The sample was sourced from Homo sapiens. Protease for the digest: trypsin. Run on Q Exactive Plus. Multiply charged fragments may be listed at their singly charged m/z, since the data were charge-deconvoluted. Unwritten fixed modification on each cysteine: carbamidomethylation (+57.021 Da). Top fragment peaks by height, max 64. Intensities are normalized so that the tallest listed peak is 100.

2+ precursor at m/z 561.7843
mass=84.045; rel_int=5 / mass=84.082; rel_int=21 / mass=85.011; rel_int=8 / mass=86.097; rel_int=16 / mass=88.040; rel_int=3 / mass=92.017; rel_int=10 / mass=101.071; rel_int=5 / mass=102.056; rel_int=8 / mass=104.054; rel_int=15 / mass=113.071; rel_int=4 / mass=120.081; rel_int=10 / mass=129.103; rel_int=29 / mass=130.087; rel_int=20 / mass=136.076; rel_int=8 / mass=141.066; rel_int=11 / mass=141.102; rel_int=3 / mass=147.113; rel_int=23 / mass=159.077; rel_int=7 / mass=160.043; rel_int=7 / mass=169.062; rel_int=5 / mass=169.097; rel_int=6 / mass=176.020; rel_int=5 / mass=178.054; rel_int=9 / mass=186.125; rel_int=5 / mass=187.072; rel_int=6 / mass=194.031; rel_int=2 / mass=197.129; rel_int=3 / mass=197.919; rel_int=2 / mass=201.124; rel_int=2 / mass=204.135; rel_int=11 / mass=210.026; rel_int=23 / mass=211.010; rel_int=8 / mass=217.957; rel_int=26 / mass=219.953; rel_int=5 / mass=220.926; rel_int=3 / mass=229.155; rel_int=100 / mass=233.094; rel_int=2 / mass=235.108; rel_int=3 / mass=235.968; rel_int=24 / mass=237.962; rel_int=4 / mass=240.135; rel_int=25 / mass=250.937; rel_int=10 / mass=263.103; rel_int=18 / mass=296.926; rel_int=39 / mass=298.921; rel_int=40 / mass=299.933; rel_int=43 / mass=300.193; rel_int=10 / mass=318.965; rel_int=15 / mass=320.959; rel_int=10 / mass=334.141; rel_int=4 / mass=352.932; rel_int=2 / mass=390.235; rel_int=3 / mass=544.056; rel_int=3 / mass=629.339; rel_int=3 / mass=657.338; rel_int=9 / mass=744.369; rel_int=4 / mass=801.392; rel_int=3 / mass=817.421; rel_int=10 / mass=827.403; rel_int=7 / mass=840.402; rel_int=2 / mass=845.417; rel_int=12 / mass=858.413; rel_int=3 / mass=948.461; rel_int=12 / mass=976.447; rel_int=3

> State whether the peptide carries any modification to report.
Yes. To be listed: cyclisation to pyroglutamate on the N-terminus.

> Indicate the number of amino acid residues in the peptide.
Peptide length = 9 residues.

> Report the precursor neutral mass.
1121.554 Da = 2 × (m/z − 1.00728).

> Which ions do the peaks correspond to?
147.11 y1, 657.34 b5, 744.37 b6, 845.42 b7, 129.10 y1-H2O, 130.09 y1-NH3, 827.40 b7-H2O, 84.05 a1, 197.13 a2, 629.34 a5, 817.42 a7, 84.08 immonium K-NH3, 86.10 immonium L/I, 101.07 immonium Q, 102.06 immonium E, 104.05 immonium M, 120.08 immonium F

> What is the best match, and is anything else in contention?
- [Gln->pyro-Glu]-QLRFESTMK (prob. 99%)